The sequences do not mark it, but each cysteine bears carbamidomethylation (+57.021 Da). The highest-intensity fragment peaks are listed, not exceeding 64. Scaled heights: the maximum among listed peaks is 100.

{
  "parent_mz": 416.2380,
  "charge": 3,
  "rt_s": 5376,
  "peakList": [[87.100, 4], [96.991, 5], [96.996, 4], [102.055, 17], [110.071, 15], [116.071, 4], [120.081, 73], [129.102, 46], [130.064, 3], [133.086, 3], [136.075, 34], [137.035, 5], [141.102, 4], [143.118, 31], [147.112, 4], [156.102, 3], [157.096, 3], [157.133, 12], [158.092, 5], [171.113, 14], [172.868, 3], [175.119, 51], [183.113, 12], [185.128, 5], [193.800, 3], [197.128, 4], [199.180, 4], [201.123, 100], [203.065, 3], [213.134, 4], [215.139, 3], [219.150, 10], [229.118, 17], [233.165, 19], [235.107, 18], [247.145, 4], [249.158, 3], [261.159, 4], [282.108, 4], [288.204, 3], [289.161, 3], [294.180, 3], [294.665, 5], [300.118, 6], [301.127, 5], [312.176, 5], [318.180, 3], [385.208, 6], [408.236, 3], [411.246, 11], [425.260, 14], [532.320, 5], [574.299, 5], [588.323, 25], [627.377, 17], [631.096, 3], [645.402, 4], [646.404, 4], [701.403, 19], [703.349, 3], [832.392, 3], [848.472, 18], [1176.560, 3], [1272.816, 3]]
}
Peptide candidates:
1) DLAVFLYHLR | very strong, 99%
Modifications: none
Elemental formula: C60H91N15O14
Calculated mass: 1245.6870 Da
Mass error: +4.1 ppm
Cleavages seen: 7 of 9
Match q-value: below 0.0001
Protein: Solute carrier family 12 member 4 (SLC12A4, Q9UP95)
Position in protein: 894-903
Marked peaks: 110.071 imm(H), 120.081 imm(F), 136.075 imm(Y), 143.118 int. AV-CO, 157.133 int. LA-CO, 158.092 y_1-NH3, 171.113 int. AV, 175.119 y_1, 185.128 int. LA, 201.123 a_2, 213.134 y_3++, 219.150 int. VF-CO, 229.118 b_2, 233.165 int. FL-CO, 247.145 int. VF, 261.159 int. FL, 288.204 y_2, 294.665 y_4++, 301.127 int. YH, 318.180 int. AVF, 408.236 y_3-NH3, 425.260 y_3, 588.323 y_4, 701.403 y_5, 848.472 y_6

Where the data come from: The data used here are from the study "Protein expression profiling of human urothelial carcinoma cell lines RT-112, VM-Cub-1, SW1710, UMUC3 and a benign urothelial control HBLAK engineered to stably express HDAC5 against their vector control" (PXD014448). Species: Homo sapiens. Experimental condition: strain: UM-UC-3; material: cultured cells; genotype: HDAC5 overexpression (lentiviral); health: urothelial carcinoma; medium: DMEM GlutaMAX with 10% fetal calf serum. Digestion protease: trypsin. The measurements used Q Exactive as the mass spectrometer and HCD for fragmentation.